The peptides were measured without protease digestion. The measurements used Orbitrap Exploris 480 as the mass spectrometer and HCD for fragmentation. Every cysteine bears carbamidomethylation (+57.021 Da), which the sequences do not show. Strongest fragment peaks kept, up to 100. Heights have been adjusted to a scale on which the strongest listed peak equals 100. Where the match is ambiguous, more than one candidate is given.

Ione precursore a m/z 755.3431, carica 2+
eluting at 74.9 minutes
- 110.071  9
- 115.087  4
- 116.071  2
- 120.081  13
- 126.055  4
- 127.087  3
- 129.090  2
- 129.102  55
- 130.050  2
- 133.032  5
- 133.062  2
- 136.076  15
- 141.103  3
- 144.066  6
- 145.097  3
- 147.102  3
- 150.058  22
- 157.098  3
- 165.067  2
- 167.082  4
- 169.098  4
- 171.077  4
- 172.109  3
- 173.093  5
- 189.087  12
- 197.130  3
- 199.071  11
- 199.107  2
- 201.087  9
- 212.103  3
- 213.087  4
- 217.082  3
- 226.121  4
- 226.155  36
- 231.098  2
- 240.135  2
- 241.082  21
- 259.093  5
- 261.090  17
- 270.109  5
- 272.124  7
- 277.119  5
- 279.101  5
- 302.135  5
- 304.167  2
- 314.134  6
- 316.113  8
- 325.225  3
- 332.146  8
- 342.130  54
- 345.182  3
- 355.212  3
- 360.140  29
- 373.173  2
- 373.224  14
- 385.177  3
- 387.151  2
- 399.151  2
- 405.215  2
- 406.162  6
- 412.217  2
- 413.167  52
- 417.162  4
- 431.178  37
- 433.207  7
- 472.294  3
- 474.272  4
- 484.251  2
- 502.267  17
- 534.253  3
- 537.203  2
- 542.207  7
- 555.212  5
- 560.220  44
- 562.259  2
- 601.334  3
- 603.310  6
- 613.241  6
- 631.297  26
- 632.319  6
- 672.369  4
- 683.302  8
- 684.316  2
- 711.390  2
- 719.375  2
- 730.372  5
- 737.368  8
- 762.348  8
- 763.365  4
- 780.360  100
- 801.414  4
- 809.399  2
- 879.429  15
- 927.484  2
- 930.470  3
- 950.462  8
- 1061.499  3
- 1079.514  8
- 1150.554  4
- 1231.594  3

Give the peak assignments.
y1 150.06
y2 279.10
y4 555.21
y5 683.30
y6 780.36
y7 879.43
y8 950.46
y9 1079.51
y10 1150.55
b1 144.07
b2 259.09
b3 360.14
b4 431.18
b5 560.22
b11 1231.59
y2-H2O 261.09
y4-H2O 537.20
y6-H2O 762.35
y9-H2O 1061.50
b2-H2O 241.08
b3-H2O 342.13
b4-H2O 413.17
b5-H2O 542.21
b6-H2O 613.24
a1 116.07
a2 231.10
a3 332.15
TA-CO internal 145.10
TA internal 173.09
DT-CO internal 189.09
VP internal 197.13
DT-H2O internal 199.07
AE internal 201.09
DT internal 217.08
PK internal 226.16
AEA internal 272.12
FE internal 277.12
TAE internal 302.14
VPK internal 325.23
TAEA internal 373.17
PKF internal 373.22
KFE internal 405.22
FEE internal 406.16
DTAE internal 417.16
VPKF internal 472.29
PKFE internal 502.27
KFEE internal 534.25
imm. F 120.08

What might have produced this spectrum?
(ac)-TDTAEAVPKFEEM
Confidence: secure

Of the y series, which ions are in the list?
y1, y2, y4, y5, y6, y7, y8, y9 and y10.

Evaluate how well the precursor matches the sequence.
The m/z should be 755.3425 in theory, so the error is +0.8 ppm.